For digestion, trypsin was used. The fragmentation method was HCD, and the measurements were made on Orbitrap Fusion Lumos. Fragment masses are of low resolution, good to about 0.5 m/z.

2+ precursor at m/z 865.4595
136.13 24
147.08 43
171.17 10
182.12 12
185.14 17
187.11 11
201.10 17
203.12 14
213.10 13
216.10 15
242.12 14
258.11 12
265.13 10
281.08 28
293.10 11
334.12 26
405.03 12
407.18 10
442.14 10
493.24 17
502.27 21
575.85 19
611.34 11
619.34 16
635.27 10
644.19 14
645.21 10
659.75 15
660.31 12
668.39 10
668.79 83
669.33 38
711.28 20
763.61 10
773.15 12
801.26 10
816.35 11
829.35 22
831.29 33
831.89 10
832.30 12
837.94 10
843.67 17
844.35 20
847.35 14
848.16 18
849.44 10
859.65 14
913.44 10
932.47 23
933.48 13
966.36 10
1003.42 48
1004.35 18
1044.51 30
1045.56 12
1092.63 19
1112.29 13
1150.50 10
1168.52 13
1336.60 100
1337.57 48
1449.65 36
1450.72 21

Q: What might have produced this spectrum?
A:
- YESKPLLTAFADIVY (99%)

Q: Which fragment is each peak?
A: 182.12 y1; 265.13 a2; 281.08 y2; 293.10 b2; 502.27 b9^2; 575.85 b10^2; 611.34 b11^2; 668.79 b12^2; 831.29 b7; 932.47 b8; 933.48 b8 M+1; 1003.42 b9; 1004.35 b9 M+1; 1150.50 b10; 1336.60 b12; 1337.57 b12 M+1; 1449.65 b13; 1450.72 b13 M+1

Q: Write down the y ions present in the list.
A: y1 and y2.